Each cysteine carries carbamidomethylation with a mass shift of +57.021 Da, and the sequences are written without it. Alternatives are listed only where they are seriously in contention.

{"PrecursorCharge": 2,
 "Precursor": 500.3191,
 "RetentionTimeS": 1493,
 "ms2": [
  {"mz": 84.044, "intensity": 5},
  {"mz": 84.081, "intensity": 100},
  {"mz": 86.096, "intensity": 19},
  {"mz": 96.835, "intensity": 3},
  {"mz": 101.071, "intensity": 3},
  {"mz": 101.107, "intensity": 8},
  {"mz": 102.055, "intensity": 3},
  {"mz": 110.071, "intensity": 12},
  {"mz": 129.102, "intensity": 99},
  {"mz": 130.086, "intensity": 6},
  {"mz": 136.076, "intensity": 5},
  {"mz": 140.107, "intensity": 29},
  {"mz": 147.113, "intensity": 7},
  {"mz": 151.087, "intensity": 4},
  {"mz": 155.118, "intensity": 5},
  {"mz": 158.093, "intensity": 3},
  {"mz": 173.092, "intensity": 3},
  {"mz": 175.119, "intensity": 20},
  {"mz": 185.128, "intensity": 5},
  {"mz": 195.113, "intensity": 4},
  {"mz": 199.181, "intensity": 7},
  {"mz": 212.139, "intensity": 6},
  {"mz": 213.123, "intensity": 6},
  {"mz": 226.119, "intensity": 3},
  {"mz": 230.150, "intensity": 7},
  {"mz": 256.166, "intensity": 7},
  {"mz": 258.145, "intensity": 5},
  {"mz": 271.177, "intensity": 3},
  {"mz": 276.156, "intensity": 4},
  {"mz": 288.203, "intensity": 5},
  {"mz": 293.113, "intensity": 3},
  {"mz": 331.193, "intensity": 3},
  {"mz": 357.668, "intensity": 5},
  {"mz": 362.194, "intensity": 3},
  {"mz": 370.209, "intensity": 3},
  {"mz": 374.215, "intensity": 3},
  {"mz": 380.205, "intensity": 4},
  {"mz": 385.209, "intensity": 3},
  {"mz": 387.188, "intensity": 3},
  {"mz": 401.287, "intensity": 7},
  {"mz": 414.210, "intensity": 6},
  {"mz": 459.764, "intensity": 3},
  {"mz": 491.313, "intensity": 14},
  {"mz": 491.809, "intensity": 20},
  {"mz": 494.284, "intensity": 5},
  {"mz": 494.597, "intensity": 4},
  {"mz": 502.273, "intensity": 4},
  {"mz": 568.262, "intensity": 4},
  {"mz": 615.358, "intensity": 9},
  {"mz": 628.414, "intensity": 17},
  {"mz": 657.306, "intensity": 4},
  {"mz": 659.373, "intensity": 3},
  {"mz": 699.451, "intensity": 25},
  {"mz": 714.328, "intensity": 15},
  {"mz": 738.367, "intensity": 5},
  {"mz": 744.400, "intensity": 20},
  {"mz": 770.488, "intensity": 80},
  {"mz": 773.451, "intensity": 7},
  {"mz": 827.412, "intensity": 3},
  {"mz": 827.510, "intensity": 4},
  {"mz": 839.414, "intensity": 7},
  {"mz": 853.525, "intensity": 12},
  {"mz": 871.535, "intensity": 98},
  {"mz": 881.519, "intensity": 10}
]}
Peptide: KTAAQVLIR (prob. 99%)
Molecular formula: C44H82N14O12
Calculated mass: 998.6237 Da
Mass error: -0.0 ppm
Explained intensity: 57%
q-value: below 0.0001
Protein: Aldo-keto reductase family 1 member B10 (AKR1B10, O60218)
Observed mass: 998.624 Da
Order taken from the database: Q5-V6
Fragment annotation:
- y1, 175.119
- y2, 288.203
- y3, 401.287
- y5, 628.414
- y6, 699.451
- y7, 770.488
- y8, 871.535
- b2, 230.150
- y1-NH3, 158.093
- y2-NH3, 271.177
- y8-H2O, 853.525
- b2-H2O, 212.139
- b2-NH3, 213.123
- a1, 101.107
- precursor-H2O 2+, 491.313
- precursor-NH3 2+, 491.809
- int. TA, 173.092
- int. AAQV, 370.209
- immonium Q-NH3, 84.044
- immonium K-NH3, 84.081
- immonium L/I, 86.096
- immonium Q, 101.071

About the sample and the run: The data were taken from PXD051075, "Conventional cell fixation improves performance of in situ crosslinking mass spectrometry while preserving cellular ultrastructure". The study's record names Escherichia coli and Homo sapiens. Sample details: strain: A549; material: cells; treatment: no fixation; dose: 1 mM labeling reagent; time: 30 min labeling; medium: Ham's F-12K with 10% FBS. Proteins were subjected to digestion with trypsin. Acquisition: HCD on Orbitrap Eclipse.